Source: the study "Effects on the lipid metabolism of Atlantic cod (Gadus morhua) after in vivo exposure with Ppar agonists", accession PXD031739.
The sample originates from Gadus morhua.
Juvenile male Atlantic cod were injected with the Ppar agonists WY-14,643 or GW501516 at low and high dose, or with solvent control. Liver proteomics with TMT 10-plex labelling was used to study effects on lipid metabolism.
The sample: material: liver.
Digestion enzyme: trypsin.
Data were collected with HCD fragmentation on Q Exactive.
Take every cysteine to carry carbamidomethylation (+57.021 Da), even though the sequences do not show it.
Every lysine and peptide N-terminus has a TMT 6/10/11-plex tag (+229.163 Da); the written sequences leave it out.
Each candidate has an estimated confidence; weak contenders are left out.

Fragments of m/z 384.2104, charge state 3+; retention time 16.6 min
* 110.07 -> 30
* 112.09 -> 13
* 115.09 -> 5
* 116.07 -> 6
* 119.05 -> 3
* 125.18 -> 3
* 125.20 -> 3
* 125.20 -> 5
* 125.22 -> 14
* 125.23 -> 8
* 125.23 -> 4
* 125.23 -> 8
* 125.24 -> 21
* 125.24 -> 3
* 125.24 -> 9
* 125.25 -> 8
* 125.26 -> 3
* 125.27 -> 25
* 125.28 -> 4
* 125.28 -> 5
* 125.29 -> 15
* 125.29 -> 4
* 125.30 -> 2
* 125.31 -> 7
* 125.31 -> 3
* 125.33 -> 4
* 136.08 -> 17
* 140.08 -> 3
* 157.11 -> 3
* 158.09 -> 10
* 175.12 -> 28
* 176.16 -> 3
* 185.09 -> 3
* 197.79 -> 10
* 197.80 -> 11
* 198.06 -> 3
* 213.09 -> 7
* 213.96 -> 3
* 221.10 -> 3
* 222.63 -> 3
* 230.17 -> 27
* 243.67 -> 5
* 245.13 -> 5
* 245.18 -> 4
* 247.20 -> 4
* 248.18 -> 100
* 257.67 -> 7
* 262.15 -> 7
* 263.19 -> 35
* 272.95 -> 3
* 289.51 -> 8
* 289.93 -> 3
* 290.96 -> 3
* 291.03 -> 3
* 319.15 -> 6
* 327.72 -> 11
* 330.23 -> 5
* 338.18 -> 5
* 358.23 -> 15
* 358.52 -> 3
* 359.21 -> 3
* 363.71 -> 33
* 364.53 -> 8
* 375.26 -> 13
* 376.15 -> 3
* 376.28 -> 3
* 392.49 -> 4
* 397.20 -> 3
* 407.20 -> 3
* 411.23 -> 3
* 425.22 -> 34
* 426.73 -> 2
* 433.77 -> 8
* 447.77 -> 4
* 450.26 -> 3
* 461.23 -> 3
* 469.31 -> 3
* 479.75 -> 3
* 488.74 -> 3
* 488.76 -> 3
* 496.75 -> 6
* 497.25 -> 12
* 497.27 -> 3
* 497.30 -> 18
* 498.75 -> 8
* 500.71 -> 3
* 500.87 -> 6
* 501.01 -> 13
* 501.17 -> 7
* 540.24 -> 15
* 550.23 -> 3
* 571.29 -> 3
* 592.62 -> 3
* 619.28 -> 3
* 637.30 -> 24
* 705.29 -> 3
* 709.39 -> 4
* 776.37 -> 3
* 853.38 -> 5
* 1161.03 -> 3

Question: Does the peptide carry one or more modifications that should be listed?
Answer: No reportable modification.

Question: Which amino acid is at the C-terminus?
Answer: R (arginine).

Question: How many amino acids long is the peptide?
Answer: 7 amino acid residues.

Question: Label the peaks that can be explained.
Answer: {"175.12": "y1 +R", "262.15": "y2 +S", "425.22": "y3 +Y", "540.24": "y4 +D", "637.30": "y5 +P", "319.15": "y5^2", "397.20": "y6^2 +R", "358.23": "b1 +Q", "257.67": "b2^2 +R", "363.71": "b4^2 +PD", "488.76": "b6^2 +YS", "157.11": "y1-H2O", "158.09": "y1-NH3", "245.13": "y2-NH3", "407.20": "y3-H2O", "619.28": "y5-H2O", "776.37": "y6-NH3", "497.30": "b2-NH3", "709.39": "b4-NH3", "479.75": "b6-H2O^2", "330.23": "a1", "376.15": "int(PDY)", "112.09": "imm. R-NH3", "136.08": "imm. Y", "230.17": "intact tag"}

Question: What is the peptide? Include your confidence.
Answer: QRPDYSR
Conf.: 99%

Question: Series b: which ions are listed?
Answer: b1, b2, b4 and b6.

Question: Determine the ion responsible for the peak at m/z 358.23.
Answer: m/z 358.23 is assigned as b1, that is, the first residue (Q), charge 1+.

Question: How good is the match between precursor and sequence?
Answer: m/z (calc) = 384.2104; error = 0.0 ppm.